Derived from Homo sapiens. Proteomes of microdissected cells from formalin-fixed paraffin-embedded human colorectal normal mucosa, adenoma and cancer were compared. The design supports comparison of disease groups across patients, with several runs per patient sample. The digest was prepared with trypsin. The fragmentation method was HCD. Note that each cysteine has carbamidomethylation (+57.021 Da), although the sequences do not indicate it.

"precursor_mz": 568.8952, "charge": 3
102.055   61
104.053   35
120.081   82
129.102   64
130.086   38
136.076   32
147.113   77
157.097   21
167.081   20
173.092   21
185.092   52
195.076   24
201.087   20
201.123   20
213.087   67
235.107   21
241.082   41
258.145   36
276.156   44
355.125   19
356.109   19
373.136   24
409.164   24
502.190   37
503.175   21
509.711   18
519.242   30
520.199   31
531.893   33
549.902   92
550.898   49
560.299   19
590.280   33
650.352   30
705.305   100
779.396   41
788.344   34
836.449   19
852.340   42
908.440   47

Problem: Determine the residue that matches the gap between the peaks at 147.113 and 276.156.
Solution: The gap comes to 129.043. The residue that fits is glutamate (E), residue mass 129.043.

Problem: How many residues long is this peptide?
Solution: A total of 14 residues.

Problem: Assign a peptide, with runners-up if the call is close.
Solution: QEDFMTTM[+15.9949]DANEEK
Estimated probability: 98%

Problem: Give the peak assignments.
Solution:
m/z 102.055: immonium E
m/z 104.053: immonium M
m/z 120.081: immonium F
m/z 129.102: y1-H2O
m/z 130.086: y1-NH3
m/z 147.113: y1
m/z 241.082: b2-NH3
m/z 258.145: y2-H2O
m/z 276.156: y2
m/z 355.125: b3-H2O
m/z 356.109: b3-NH3
m/z 373.136: b3
m/z 502.190: b4-H2O
m/z 503.175: b4-NH3
m/z 519.242: y4
m/z 520.199: b4
m/z 590.280: y5
m/z 705.305: y6
m/z 788.344: y7-CH4SO
m/z 852.340: y7

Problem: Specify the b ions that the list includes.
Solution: b3 and b4.

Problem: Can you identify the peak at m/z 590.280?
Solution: m/z 590.280 is due to y5, that is, the last 5 residues (ANEEK), charge 1+.